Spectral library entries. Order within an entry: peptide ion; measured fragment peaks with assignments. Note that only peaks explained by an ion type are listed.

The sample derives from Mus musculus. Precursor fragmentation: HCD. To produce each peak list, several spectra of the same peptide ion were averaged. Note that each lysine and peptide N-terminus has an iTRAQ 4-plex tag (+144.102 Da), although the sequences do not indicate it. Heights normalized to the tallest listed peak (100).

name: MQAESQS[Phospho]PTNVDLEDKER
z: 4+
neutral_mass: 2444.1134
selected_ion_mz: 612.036
mz: [101.071,102.055,145.109,175.119,198.088,216.098,248.156,276.151,288.684,346.198,404.210,447.251,467.260,475.247,487.256,487.590,524.775,574.308,604.290,631.330,681.854,730.379,764.891,819.376,888.408,933.520,1048.541]
intensity: [13,37,31,40,13,16,12,18,47,15,48,9,86,94,10,12,47,47,100,54,53,53,24,13,12,20,27]
label: ["immonium Q","immonium E","tag ion","y(1)","SQ-H2O internal","SQ internal","a(1)","b(1)","y(3) 2+","y(4) 2+","b(2)","a(3)","y(6) 2+","b(3)","y(11) 3+","y(11) 3+ isotope","y(7) 2+","y(8) 2+","b(4)","y(9) 2+","y(10) 2+","y(11) 2+","y(12)-H3PO4 2+","b(6)","b(7)-H3PO4","y(6)","y(7)"]
Confidence in the match: 98%

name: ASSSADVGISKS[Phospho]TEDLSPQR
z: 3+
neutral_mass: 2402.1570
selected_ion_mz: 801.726
mz: [145.108,175.119,188.152,216.146,226.118,303.178,372.198,383.204,390.212,400.230,459.229,477.244,487.262,530.272,548.281,600.346,637.357,643.842,646.362,663.306,680.871,687.357,715.375,743.901,762.378,769.067,772.419,819.395,821.945,844.418,853.428,879.459,909.970,910.463,914.981,932.483,945.464,953.483,958.496,1002.014,1014.484,1045.531,1286.681,1373.720]
intensity: [6,5,6,7,2,2,2,6,3,7,3,3,4,2,2,21,3,3,2,20,3,7,3,3,5,100,5,6,13,3,10,2,2,2,2,2,3,2,2,3,6,7,2,3]
label: ["tag ion","y(1)","a(1)","b(1)","PQ internal","b(2)","b(3)-H2O","y(3)-NH3","b(3)","y(3)","b(4)-H2O","b(4)","y(4)","b(5)-H2O","b(5)","y(5)","b(11)-H2O 2+","y(10)-H3PO4 2+","b(11) 2+","b(6)","b(12)-H3PO4 2+","y(11)-H3PO4 2+","y(6)","y(12)-H3PO4 2+","b(7)","prec-H3PO4 3+","y(13)-H3PO4 2+","b(8)","y(14)-H3PO4 2+","y(7)","b(15)-H3PO4 2+","y(15)-H3PO4 2+","b(16)-H3PO4 2+","b(16)-H3PO4 2+ isotope","y(16)-H3PO4 2+","b(9)","y(8)","b(17)-H3PO4 2+","y(17)-H3PO4 2+","b(18)-H3PO4 2+","y(9)-H3PO4","y(19)-H3PO4 2+","y(10)-H3PO4","y(11)-H3PO4"]
Confidence in the match: 98%

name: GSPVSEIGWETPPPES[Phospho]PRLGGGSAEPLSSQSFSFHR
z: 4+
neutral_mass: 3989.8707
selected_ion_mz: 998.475
mz: [102.055,159.092,175.119,183.149,211.144,216.115,244.108,289.164,316.129,373.150,457.289,485.285,546.278,554.307,572.319,646.823,673.365,683.349,693.347,701.359,780.379,814.443,871.464,902.092,908.440,995.472,1029.556,1057.538,1059.030,1082.502,1186.588,1195.589,1255.122,1255.615,1269.621,1287.636,1292.639,1303.650,1304.141,1352.632]
intensity: [10,96,23,16,10,11,30,12,11,9,9,44,15,16,14,30,9,23,18,98,31,62,100,11,16,23,12,24,27,48,20,8,19,32,13,25,33,34,73,16]
label: ["immonium E","immonium W","y(1)","PL-CO internal","PL internal","GW-CO internal","GW internal","b(2)","WE internal","GWE internal","a(4)","b(4)","y(4)","b(5)-H2O","b(5)","y(11) 2+","a(6)","b(6)-H2O","y(5)","b(6)","y(6)","b(7)","b(8)","y(25) 3+","y(7)","y(8)","a(9)","b(9)","y(20) 2+","y(9)","b(10)","y(10)","y(24)-H3PO4 2+","y(24)-H3PO4 2+ isotope","b(11)-H2O","b(11)","y(11)","y(25)-H3PO4 2+","y(25)-H3PO4 2+ isotope","y(25) 2+"]
Confidence in the match: 90%
Close rivals: GSPVSEIGWETPPPESPRLGGGS[Phospho]AEPLSSQSFSFHR	5%